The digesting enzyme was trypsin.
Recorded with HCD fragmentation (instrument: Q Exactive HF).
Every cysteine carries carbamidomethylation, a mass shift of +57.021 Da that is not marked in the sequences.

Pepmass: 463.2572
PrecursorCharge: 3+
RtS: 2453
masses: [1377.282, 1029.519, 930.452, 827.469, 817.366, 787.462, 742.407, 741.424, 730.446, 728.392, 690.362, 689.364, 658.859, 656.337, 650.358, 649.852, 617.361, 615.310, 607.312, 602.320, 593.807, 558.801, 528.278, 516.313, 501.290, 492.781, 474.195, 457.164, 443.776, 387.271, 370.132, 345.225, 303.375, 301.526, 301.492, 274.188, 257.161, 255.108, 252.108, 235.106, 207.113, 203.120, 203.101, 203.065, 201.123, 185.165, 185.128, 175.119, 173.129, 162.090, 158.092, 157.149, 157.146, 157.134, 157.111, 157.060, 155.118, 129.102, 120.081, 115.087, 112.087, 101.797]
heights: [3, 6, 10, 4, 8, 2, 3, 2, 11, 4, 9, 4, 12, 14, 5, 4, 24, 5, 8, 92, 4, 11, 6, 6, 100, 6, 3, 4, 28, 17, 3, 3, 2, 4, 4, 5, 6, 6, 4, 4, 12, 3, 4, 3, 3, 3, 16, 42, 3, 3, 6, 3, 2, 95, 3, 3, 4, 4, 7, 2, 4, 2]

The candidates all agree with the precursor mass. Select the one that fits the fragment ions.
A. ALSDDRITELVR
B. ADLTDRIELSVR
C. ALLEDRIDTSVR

A fits best. Matches (b and y ions) = 12 for A, 3 for B and 5 for C.

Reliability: firm, 99%
Fragment ions: 175.119 is y1, 274.188 is y2, 387.271 is y3, 516.313 is y4, 617.361 is y5, 730.446 is y6, 443.776 is y7++, 501.290 is y8++, 558.801 is y9++, 602.320 is y10++, 658.859 is y11++, 185.128 is b2, 158.092 is y1-NH3, 257.161 is y2-NH3, 492.781 is y8-NH3++, 593.807 is y10-NH3++, 649.852 is y11-H2O++, 157.134 is a2, 173.129 is internal-LS-CO, 201.123 is internal-LS, 203.065 is internal-SD, 474.195 is internal-SDDR, 112.087 is R-NH3 immonium, 650.358 is y11-H2O++ isotope